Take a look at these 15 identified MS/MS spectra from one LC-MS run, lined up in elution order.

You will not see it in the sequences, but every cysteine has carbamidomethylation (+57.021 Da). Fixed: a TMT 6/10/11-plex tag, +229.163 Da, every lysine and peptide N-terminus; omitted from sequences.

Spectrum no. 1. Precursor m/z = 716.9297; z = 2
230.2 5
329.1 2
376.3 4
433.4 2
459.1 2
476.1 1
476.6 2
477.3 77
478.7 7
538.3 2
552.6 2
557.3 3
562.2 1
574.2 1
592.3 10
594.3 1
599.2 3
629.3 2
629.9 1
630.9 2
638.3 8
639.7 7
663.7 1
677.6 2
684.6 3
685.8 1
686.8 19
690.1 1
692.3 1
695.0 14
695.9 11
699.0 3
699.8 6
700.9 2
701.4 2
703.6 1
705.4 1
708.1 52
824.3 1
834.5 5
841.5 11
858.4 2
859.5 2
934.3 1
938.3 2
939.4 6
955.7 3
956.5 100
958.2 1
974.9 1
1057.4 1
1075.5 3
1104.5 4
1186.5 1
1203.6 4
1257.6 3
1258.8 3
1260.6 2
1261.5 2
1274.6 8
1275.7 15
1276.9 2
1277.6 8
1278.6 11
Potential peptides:
1. VGGRLEDTK (98%)
PTMs: only the fixed ones
Cleavages seen: 5 of 8
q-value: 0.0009
From protein: T-complex protein 1 subunit epsilon (Cct5, P80316)
Location: 215-223
Species: Mus musculus
Fragment ions: {"376.3": "y1", "477.3": "y2", "478.7": "b7++", "592.3": "y3", "599.2": "b4", "708.1": "precursor-H2O++", "834.5": "y5", "841.5": "b6", "939.4": "b7-NH3", "956.5": "b7", "1104.5": "y8"}

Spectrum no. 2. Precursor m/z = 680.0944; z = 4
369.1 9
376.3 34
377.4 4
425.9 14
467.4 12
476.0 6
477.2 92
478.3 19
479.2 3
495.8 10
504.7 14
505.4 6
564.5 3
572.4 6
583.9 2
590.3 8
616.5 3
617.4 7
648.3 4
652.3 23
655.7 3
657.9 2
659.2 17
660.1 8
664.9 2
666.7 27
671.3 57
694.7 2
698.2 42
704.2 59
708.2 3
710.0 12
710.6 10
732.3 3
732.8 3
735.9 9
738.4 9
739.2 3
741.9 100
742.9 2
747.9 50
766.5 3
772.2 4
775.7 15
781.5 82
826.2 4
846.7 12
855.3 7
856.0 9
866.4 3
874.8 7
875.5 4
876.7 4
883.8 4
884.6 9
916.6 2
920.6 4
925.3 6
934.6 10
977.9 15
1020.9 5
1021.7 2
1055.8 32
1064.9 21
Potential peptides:
1. HSPGEITGPGGHFM[+15.9949]TSDSSLTK (99%)
PTMs: oxidation on M14
Cleavages seen: 8 of 21
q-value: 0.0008
From protein: Microtubule-associated protein 1A (Map1a, Q9QYR6)
Location: 1288-1309
Species: Mus musculus
Fragment ions: {"369.1": "b5++", "376.3": "y1", "377.4": "y1 13C", "425.9": "b6++", "477.2": "y2", "478.3": "y2 13C", "504.7": "b8++", "572.4": "y3-H2O", "652.3": "b17+++", "704.2": "y18+++", "710.0": "b19+++", "747.9": "b20+++", "781.5": "b21+++", "934.6": "y16++", "977.9": "b17++", "1055.8": "y18++", "1064.9": "b19++"}

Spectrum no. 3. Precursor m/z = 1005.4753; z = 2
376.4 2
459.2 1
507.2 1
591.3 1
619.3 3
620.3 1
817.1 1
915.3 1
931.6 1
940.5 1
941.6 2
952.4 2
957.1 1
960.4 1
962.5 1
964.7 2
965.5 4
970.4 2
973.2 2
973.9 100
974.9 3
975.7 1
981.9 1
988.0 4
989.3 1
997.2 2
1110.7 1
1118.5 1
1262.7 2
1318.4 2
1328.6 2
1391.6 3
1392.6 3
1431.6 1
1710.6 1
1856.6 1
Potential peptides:
1. ASACPLCQAELNM[+15.9949]GSR (90%)
PTMs: oxidation on M13
Cleavages seen: 1 of 15
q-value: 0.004
From protein: Protein bassoon (Bsn, O88737)
Location: 461-476
Species: Mus musculus
Fragment ions: {"619.3": "b4", "620.3": "b4 13C", "1391.6": "y12", "1392.6": "y12 13C"}

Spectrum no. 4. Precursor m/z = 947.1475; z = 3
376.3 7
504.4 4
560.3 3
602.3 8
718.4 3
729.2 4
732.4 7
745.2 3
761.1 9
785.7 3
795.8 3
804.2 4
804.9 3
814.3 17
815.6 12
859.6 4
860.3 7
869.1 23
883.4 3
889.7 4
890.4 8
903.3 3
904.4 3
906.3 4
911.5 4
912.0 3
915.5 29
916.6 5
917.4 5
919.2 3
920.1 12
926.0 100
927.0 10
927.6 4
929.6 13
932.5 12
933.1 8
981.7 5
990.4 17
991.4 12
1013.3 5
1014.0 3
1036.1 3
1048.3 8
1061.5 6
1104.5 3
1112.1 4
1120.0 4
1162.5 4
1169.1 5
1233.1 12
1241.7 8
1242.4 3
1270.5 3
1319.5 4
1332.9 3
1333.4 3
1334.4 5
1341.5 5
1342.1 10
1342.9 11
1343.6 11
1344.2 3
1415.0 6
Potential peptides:
1. EAGGNGVPGSSQLHSELPGSM[+15.9949]PEK (90%)
PTMs: oxidation on M21
Cleavages seen: 8 of 23
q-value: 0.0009
From protein: Reticulon-3 (Rtn3, Q9ES97)
Location: 410-433
Species: Mus musculus
Fragment ions: {"376.3": "y1", "602.3": "y3", "761.1": "b14++", "814.3": "b7", "869.1": "b16++", "911.5": "b8", "990.4": "y7", "991.4": "y7 13C", "1270.5": "b12", "1319.5": "y10"}

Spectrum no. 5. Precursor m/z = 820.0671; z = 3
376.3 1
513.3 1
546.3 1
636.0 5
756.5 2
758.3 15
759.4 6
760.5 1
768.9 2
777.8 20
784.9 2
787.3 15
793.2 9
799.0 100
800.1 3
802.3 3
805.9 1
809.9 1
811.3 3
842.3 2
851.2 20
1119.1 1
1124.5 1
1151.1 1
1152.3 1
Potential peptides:
1. NMAPDLRQDFNM[+15.9949]M[+15.9949]EQK (90%)
PTMs: oxidation on M12 and oxidation on M13
Cleavages seen: 3 of 15
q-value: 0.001
From protein: Alpha-adducin (Add1, Q9QYC0)
Location: 40-55
Species: Mus musculus
Fragment ions: {"546.3": "b3", "636.0": "b9++", "758.3": "b5", "759.4": "b5 13C", "851.2": "y11++"}

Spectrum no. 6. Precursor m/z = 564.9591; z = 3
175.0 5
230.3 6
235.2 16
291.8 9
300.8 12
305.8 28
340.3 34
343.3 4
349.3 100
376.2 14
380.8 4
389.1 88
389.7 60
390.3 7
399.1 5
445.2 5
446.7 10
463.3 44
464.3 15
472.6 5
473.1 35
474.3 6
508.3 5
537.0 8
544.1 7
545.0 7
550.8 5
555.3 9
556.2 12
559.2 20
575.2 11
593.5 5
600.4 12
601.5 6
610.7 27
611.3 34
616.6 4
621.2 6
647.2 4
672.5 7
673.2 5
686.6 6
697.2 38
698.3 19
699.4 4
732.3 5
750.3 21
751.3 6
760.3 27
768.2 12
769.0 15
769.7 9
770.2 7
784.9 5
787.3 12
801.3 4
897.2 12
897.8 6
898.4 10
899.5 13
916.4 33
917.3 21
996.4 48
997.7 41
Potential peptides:
1. GADAQEDLRWFR (99%)
PTMs: only the fixed ones
Cleavages seen: 8 of 11
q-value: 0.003
From protein: Protein kinase C and casein kinase substrate in neurons protein 1 (Pacsin1, Q61644)
Location: 274-285
Species: Mus musculus
Fragment ions: {"175.0": "y1", "445.2": "a3", "446.7": "y6++", "473.1": "b3", "508.3": "y3", "559.2": "precursor-H2O+++", "575.2": "y8++", "593.5": "b9++", "611.3": "y9++", "672.5": "b5", "686.6": "b10++", "801.3": "b6", "898.4": "b7-H2O", "916.4": "b7", "917.3": "b7 13C"}

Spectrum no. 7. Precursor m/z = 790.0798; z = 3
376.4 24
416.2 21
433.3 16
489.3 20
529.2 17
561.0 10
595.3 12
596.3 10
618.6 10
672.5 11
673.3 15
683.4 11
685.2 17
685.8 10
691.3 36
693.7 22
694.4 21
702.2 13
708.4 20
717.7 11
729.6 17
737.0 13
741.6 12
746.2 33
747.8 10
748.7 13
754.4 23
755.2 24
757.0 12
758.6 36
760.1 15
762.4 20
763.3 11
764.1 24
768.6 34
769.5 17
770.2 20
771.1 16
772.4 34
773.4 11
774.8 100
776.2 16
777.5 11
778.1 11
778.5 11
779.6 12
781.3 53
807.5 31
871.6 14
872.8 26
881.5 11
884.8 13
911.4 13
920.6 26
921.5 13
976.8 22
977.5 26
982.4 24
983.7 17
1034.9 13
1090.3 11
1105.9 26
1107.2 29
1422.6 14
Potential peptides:
1. ADLPEGVAPPGLSPAEFCRR (90%)
PTMs: only the fixed ones
Cleavages seen: 6 of 19
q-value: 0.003
Fragment ions: {"416.2": "b2", "529.2": "b3", "693.7": "y12++", "708.4": "b13-H2O++", "729.6": "y13++", "755.2": "b5", "757.0": "b14-H2O++", "807.5": "y15++", "911.4": "b7", "920.6": "y17++", "976.8": "y18++", "982.4": "b8", "1034.9": "y19++"}

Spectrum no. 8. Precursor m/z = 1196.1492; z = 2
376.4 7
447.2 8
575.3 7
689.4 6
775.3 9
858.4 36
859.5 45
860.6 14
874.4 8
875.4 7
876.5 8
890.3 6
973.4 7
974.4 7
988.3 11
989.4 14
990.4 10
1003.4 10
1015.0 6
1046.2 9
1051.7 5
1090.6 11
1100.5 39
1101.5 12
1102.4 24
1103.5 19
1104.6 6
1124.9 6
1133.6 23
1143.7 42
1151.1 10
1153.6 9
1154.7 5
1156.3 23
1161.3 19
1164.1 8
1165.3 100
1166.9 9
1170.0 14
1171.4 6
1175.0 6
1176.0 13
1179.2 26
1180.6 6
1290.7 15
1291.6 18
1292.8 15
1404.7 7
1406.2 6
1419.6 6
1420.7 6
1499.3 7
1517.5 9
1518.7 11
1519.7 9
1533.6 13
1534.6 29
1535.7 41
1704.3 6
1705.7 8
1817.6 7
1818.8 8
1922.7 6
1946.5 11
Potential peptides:
1. LQGSCVNISTEDGLLQAK (90%)
PTMs: only the fixed ones
Cleavages seen: 9 of 17
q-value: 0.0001
From protein: Protein FAM185A (Fam185a, Q7TPD2)
Location: 211-228
Species: Mus musculus
Fragment ions: {"447.2": "y2", "575.3": "y3", "775.3": "b5", "858.4": "y6", "874.4": "b6", "973.4": "y7", "988.3": "b7", "1101.5": "b8", "1102.4": "y8", "1103.5": "y8 13C", "1171.4": "b9-NH3", "1290.7": "y10", "1533.6": "b12"}

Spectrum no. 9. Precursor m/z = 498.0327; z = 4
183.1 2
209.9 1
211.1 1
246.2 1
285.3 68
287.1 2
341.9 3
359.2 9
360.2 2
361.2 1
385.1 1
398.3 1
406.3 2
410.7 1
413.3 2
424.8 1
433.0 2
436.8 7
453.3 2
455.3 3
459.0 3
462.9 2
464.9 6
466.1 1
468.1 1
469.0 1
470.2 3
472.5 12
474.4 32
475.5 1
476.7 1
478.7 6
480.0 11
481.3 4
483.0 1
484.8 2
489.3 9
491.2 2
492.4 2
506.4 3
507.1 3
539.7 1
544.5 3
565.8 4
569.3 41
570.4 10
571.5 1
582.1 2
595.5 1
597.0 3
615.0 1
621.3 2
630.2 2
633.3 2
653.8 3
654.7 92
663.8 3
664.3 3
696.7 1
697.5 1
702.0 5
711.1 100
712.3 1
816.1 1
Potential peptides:
1. HLHFVDVDDLPIIAR (99%)
PTMs: only the fixed ones
Cleavages seen: 7 of 14
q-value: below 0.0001
From protein: von Willebrand factor A domain-containing protein 1 (Vwa1, Q8R2Z5)
Location: 189-203
Species: Mus musculus
Fragment ions: {"285.3": "y5++", "359.2": "y3", "360.2": "y3 13C", "455.3": "y4-NH3", "472.5": "y4", "474.4": "b10+++", "480.0": "b2", "506.4": "y9++", "569.3": "y5", "570.4": "y5 13C", "597.0": "b8++", "654.7": "b9++", "664.3": "y6-H2O", "711.1": "b10++"}

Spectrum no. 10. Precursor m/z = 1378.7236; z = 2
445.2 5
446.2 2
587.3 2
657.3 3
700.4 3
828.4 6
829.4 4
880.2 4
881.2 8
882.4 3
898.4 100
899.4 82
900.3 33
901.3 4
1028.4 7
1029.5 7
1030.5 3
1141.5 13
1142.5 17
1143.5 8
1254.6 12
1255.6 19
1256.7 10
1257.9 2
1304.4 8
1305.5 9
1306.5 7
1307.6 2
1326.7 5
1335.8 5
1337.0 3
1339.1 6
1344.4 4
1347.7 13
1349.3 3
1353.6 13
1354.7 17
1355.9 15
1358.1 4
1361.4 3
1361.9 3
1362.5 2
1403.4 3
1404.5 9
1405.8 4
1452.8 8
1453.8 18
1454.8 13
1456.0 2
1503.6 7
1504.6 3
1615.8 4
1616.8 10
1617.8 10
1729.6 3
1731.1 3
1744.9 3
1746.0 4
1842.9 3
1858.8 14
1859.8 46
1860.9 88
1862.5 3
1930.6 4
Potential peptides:
1. AGQTLQAELLVVYGADPGSPDVNGR (99%)
PTMs: only the fixed ones
Cleavages seen: 10 of 24
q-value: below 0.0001
From protein: ARF GTPase-activating protein GIT1 (Git1, Q68FF6)
Location: 177-201
Species: Mus musculus
Fragment ions: {"445.2": "y4", "446.2": "y4 13C", "587.3": "b4", "657.3": "y6", "700.4": "b5", "828.4": "b6", "880.2": "y9-H2O", "898.4": "y9", "1028.4": "b8", "1141.5": "b9 or y12", "1254.6": "b10", "1304.4": "y13", "1335.8": "b11-H2O", "1353.6": "b11", "1403.4": "y14", "1452.8": "b12", "1858.8": "b16"}

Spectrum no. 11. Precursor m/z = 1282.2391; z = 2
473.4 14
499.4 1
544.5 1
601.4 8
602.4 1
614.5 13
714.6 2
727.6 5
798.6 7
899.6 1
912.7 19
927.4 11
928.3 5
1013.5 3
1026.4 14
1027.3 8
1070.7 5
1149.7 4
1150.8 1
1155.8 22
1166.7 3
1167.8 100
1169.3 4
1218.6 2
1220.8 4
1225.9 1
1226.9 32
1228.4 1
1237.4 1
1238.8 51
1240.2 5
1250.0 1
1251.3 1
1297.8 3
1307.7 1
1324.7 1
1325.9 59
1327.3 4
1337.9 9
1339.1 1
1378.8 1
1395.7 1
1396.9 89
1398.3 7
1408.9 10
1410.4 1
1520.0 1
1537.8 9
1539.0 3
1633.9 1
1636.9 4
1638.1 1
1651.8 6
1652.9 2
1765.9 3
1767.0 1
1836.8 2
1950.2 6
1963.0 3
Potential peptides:
1. GVIDLAEVEAVAPGTPTIGAPK (99%)
PTMs: only the fixed ones
Cleavages seen: 15 of 21
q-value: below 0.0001
From protein: Myotubularin-related protein 5 (Sbf1, Q6ZPE2)
Location: 1805-1826
Species: Mus musculus
Fragment ions: {"473.4": "y2", "499.4": "b3", "544.5": "y3", "601.4": "y4", "602.4": "y4 13C", "614.5": "b4", "714.6": "y5", "727.6": "b5", "912.7": "y7", "1070.7": "y9", "1149.7": "y10-H2O", "1155.8": "b9", "1167.8": "y10", "1220.8": "y11-H2O", "1226.9": "b10", "1238.8": "y11", "1297.8": "a11", "1325.9": "b11", "1337.9": "y12", "1339.1": "y12 13C", "1378.8": "b12-H2O", "1396.9": "b12", "1408.9": "y13", "1520.0": "y14-H2O", "1537.8": "y14", "1539.0": "y14 13C", "1636.9": "y15", "1638.1": "y15 13C", "1950.2": "y18"}

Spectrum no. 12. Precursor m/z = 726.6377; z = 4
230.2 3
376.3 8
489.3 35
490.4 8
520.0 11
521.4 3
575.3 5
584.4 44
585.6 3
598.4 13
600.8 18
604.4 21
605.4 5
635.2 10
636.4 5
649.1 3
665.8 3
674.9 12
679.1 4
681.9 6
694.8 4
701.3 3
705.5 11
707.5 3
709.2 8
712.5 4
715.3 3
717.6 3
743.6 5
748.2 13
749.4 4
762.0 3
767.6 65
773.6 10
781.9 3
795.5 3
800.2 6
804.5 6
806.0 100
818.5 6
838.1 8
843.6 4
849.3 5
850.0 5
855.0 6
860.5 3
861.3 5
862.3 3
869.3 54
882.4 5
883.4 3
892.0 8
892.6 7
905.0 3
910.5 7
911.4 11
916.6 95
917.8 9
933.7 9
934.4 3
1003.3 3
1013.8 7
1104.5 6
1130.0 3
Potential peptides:
1. YQNLLNEFSRLEERYDDLK (99%)
PTMs: only the fixed ones
Cleavages seen: 11 of 18
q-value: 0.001
From protein: Unconventional myosin-Va (Myo5a, Q99104)
Location: 1078-1096
Species: Mus musculus
Fragment ions: {"376.3": "y1", "489.3": "y2", "490.4": "y2 13C", "520.0": "y6++", "521.4": "b2", "584.4": "y7++", "600.8": "y12+++", "604.4": "y3", "605.4": "y3 13C", "635.2": "b3", "674.9": "b14+++", "705.5": "y9++", "748.2": "b10++ or b4", "767.6": "b16+++", "804.5": "b11++", "806.0": "b17+++", "869.3": "b12++", "882.4": "y5", "883.4": "y5 13C", "933.7": "b13++", "1104.5": "b7"}

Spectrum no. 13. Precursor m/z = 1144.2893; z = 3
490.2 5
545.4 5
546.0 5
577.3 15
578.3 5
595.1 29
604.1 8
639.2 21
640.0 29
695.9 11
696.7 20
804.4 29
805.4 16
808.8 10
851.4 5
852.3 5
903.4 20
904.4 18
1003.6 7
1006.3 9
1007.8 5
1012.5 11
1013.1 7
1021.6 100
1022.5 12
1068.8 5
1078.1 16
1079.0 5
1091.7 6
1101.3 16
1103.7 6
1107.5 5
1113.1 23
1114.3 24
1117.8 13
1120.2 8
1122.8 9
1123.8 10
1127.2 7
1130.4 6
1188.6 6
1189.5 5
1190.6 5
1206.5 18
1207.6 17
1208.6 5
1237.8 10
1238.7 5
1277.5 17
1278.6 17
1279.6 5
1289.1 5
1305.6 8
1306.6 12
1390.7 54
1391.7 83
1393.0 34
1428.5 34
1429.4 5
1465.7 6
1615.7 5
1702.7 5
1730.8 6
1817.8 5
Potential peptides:
1. ATTESTSVTVAIPDVDPLVDSTVVNISNK (90%)
PTMs: only the fixed ones
Cleavages seen: 13 of 28
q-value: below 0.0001
From protein: Voltage-dependent R-type calcium channel subunit alpha-1E (Cacna1e, Q61290)
Location: 1065-1093
Species: Mus musculus
Fragment ions: {"490.2": "y2", "577.3": "y3", "578.3": "y3 13C", "639.2": "b11++", "695.9": "b12++", "804.4": "y5", "805.4": "y5 13C", "851.4": "b15++", "903.4": "y6", "1012.5": "y17-NH3++ or y17-H2O++", "1078.1": "y18++", "1103.7": "y8", "1107.5": "b9", "1113.1": "y19++", "1188.6": "b10-H2O", "1189.5": "b10-H2O 13C", "1190.6": "y9", "1206.5": "b10", "1207.6": "b10 13C", "1277.5": "b11", "1278.6": "b11 13C", "1305.6": "y10", "1306.6": "y23++", "1390.7": "b12", "1391.7": "y25-NH3++ or y25-H2O++"}

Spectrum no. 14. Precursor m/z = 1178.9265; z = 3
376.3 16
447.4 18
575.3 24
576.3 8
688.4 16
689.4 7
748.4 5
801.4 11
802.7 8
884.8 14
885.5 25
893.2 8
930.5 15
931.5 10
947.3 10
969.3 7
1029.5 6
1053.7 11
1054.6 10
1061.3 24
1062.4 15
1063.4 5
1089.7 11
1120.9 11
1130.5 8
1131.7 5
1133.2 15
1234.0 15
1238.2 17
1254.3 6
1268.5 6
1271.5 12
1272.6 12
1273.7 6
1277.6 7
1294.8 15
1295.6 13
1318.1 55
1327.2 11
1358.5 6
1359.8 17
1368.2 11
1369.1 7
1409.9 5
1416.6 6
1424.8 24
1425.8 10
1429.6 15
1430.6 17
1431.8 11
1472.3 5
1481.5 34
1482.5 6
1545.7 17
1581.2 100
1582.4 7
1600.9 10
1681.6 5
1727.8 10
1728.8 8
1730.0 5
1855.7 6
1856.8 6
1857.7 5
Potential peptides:
1. CDQDAQNPLSAGLQGACLM[+15.9949]ETVELLQAK (99%)
PTMs: oxidation on M19
Cleavages seen: 14 of 27
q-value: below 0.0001
From protein: Dynactin subunit 2 (Dctn2, Q99KJ8)
Location: 241-268
Species: Mus musculus
Fragment ions: {"376.3": "y1", "447.4": "y2", "575.3": "y3", "576.3": "y3 13C", "688.4": "y4", "689.4": "y4 13C", "748.4": "b4", "801.4": "y5", "893.2": "b15++", "930.5": "y6", "931.5": "y6 13C", "947.3": "b6", "1029.5": "y7", "1053.7": "y17++", "1061.3": "b7", "1062.4": "b7 13C", "1271.5": "b9", "1272.6": "b9 13C", "1294.8": "y22++", "1429.6": "b11", "1727.8": "b14", "1728.8": "b14 13C"}

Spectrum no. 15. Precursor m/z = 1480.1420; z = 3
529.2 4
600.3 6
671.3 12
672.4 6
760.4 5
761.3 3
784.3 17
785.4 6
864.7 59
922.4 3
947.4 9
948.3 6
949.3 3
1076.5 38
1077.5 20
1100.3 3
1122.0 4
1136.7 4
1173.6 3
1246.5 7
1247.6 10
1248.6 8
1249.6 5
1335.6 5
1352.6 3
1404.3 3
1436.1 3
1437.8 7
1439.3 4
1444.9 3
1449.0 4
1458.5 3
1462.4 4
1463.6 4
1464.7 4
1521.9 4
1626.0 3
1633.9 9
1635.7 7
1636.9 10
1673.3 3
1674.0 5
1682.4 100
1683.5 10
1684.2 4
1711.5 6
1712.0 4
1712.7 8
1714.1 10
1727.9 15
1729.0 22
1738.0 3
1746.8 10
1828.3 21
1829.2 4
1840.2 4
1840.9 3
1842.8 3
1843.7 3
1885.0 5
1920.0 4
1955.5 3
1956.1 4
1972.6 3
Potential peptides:
1. AEVAAIYEPPQIGTQNSLELLEDPKAEVVDEIAAK (90%)
PTMs: only the fixed ones
Cleavages seen: 9 of 34
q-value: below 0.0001
From protein: Nuclear protein localization protein 4 homolog (Nploc4, P60670)
Location: 268-302
Species: Mus musculus
Fragment ions: {"529.2": "b3", "600.3": "b4", "671.3": "b5", "672.4": "b5 13C", "760.4": "y5", "761.3": "y5 13C", "784.3": "b6", "785.4": "b6 13C", "864.7": "y12++", "947.4": "b7", "948.3": "b7 13C", "1076.5": "b8", "1077.5": "b8 13C", "1173.6": "b9", "1633.9": "y26++", "1682.4": "y27++", "1727.9": "y12", "1746.8": "y28++", "1828.3": "y29++", "1920.0": "y31++", "1955.5": "y32++"}

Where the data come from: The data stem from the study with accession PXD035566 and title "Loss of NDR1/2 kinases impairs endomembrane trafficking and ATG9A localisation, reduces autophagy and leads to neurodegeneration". The sample was obtained from Mus musculus. The digesting enzyme was trypsin. Fragmentation was carried out by CID, with Orbitrap Eclipse as the instrument. Expect fragment mass errors of up to 0.5 m/z.